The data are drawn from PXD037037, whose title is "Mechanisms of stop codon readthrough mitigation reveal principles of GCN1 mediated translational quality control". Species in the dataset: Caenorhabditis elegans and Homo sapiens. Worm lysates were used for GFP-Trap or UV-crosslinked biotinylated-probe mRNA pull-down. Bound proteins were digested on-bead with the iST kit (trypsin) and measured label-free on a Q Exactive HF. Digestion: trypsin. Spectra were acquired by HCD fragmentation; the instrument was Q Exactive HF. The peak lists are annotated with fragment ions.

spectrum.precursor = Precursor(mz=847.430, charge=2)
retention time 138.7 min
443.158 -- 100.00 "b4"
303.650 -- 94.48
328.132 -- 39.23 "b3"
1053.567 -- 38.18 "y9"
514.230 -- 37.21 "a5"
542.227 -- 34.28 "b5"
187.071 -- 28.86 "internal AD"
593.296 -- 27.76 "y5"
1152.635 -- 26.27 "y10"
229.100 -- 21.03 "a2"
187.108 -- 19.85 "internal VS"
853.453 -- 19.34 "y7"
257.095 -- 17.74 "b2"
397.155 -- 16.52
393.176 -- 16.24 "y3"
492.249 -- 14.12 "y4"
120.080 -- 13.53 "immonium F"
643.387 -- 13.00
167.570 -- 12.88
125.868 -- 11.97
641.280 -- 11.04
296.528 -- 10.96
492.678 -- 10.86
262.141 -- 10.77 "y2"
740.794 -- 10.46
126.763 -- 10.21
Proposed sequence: C(+39.99)IADVVSLFITVMDK, probability 0.75